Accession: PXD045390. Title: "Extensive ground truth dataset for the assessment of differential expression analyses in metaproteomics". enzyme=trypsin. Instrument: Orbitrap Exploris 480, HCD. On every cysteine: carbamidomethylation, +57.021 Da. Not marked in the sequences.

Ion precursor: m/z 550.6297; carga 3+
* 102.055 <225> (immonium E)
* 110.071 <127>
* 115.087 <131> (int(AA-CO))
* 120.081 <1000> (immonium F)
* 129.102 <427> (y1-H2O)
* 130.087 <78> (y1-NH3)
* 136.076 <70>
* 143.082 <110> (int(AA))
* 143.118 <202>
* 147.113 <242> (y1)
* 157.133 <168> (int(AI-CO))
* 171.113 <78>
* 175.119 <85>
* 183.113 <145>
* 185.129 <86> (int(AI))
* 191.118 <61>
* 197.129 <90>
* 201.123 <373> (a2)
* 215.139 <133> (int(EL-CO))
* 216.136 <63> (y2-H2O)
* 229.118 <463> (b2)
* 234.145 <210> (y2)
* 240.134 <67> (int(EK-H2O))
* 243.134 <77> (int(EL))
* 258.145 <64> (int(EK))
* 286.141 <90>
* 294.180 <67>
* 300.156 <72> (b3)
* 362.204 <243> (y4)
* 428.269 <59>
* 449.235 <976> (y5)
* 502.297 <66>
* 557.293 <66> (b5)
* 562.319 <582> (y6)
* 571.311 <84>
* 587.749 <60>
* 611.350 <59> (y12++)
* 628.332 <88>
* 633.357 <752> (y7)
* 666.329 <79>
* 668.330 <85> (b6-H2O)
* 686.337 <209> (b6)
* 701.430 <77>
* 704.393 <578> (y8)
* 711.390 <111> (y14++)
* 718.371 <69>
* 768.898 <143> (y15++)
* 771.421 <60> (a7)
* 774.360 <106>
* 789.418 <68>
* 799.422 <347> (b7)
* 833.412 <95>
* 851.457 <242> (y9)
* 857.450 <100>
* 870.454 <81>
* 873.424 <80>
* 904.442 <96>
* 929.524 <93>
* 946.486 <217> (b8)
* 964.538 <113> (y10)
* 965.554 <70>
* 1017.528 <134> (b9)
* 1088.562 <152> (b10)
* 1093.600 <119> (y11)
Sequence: LDAEKELFAAISGASK, almost certain, 99%
Cleavages seen: 14 of 15; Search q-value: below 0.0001; Neutral mass: 1648.867 Da